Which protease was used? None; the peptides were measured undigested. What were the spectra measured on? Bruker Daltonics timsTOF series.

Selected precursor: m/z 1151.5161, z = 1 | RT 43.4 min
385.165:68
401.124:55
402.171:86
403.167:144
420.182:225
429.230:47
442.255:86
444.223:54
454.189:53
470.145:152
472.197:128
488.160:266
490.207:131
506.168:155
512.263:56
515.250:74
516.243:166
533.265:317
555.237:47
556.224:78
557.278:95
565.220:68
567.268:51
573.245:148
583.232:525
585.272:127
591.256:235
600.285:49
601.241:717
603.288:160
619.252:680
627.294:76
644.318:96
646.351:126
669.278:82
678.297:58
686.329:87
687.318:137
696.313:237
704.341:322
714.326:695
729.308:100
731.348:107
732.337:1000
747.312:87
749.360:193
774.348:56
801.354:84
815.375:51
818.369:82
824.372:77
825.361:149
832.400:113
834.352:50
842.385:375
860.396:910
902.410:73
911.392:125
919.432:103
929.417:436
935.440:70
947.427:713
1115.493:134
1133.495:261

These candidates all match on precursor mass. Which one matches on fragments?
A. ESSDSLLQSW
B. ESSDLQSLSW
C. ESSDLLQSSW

A
Series b and y, matched ions: 9 for A, 4 for B and 3 for C.

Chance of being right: 0.99
Peak annotations:
732.34: b7
860.40: b8
601.24: b6-H2O
947.43: b9
714.33: b7-H2O
619.25: b6
929.42: b9-H2O
842.39: b8-H2O
704.34: a7
533.27: y4
488.16: b5-H2O
1133.50: parent-H2O
591.26: a6
420.18: y3
506.17: b5
646.35: y5
832.40: a8
919.43: a9
402.17: y3-H2O
515.25: y4-H2O
935.44: y8
429.23: internal DSLL